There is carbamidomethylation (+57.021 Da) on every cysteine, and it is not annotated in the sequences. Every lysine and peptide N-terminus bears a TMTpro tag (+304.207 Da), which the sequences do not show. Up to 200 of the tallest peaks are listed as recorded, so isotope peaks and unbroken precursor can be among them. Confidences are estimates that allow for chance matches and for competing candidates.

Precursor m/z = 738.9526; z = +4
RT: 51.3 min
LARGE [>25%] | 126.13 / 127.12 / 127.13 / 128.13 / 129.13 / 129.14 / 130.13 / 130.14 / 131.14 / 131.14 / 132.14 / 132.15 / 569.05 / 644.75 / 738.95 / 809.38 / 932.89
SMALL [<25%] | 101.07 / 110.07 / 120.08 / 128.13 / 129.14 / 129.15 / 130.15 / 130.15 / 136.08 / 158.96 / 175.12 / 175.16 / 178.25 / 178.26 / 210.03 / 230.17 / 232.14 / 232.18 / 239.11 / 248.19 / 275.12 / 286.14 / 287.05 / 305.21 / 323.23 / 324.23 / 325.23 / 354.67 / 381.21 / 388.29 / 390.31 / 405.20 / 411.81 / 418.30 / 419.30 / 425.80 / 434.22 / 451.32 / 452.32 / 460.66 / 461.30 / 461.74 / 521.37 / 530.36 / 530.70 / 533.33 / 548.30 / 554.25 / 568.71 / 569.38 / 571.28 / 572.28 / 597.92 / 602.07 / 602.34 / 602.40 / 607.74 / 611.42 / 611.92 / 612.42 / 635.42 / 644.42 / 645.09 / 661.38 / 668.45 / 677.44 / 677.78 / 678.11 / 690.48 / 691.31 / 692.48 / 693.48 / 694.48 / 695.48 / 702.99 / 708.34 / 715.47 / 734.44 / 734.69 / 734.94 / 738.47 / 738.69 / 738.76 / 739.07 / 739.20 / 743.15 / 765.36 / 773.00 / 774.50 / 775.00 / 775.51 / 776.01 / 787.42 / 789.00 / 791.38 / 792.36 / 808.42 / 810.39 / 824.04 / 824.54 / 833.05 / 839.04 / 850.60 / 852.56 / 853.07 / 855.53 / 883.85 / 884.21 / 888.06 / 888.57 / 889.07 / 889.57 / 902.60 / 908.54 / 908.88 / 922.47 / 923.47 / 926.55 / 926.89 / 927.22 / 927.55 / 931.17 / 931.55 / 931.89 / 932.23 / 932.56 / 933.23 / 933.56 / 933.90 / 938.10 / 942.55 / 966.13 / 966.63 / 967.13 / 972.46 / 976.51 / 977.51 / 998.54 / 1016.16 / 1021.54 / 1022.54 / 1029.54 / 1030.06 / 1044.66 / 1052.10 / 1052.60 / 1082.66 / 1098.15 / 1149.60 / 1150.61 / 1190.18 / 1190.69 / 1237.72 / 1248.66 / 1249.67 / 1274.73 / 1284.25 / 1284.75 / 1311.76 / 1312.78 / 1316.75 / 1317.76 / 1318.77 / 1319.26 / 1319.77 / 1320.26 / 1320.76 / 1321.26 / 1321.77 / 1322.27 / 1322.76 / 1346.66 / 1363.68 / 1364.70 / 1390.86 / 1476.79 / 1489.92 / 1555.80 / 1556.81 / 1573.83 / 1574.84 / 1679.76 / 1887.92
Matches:
#1 LKPKPIDVQVITHHMQR - 0.99
Molecular formula: C115[13C]21H229N31[15N]6O32S
Calculated mass: 2951.7677 Da
Precursor mass error: +4.6 ppm
Share of listed intensity explained: 73%
Bond coverage: 14 of 16
Neutral mass: 2951.781 Da
Order not fixed by the main ion series: P3-K4, I6-D7
Explained peaks: 175.12 y1; 434.22 y3; 571.28 y4; 286.14 y4^2+; 708.34 y5; 354.67 y5^2+; 809.38 y6; 405.20 y6^2+; 922.47 y7; 461.74 y7^2+; 1021.54 y8; 1149.60 y9; 1248.66 y10; 1476.79 y12; 1573.83 y13; 787.42 y13^2+; 1052.10 y15^2+; 418.30 b1; 850.60 b2; 425.80 b2^2+; 690.48 b4^2+; 460.66 b4^3+; 853.07 b7^2+; 569.05 b7^3+; 902.60 b8^2+; 602.07 b8^3+; 966.63 b9^2+; 644.75 b9^3+; 1016.16 b10^2+; 677.78 b10^3+; 715.47 b11^3+; 884.21 b15^3+; 554.25 y4-17; 691.31 y5-17; 791.38 y6-18; 792.36 y6-17; 1346.66 y11-17; 1556.81 y13-17; 390.31 a1; 734.69 precursor-17^4+; 738.95 precursor^4+; 239.11 internal-TH; 275.12 internal-HH; 530.36 internal-KP; 855.53 internal-PKPID; 101.07 Q immonium; 110.07 H immonium; 305.21 tag ion; 126.13 reporter ion; 127.12 reporter ion; 127.13 reporter ion; 128.13 reporter ion; 128.13 reporter ion; 129.13 reporter ion; 129.14 reporter ion; 129.14 reporter ion; 129.15 reporter ion; 130.13 reporter ion; 130.14 reporter ion; 130.15 reporter ion; 131.14 reporter ion; 131.14 reporter ion; 132.14 reporter ion; 132.15 reporter ion; 419.30 b1 M+1; 569.38 b7^3+ M+1; 572.28 y4 M+1; 602.40 b8^3+ M+1; 645.09 b9^3+ M+1; 678.11 b10^3+ M+1; 734.94 precursor-17^4+ M+1; 739.20 precursor^4+ M+1; 810.39 y6 M+1; 923.47 y7 M+1; 967.13 b9^2+ M+1; 1022.54 y8 M+1; 1052.60 y15^2+ M+1; 1150.61 y9 M+1; 1249.67 y10 M+1; 1574.84 y13 M+1

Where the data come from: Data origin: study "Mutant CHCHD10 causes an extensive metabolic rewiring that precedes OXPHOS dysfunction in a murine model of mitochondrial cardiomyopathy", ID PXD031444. Biological source: Mus musculus. Sample conditions: material: heart. Proteolytic enzyme: trypsin. MS2 spectra: HCD, acquired on Orbitrap Fusion Lumos.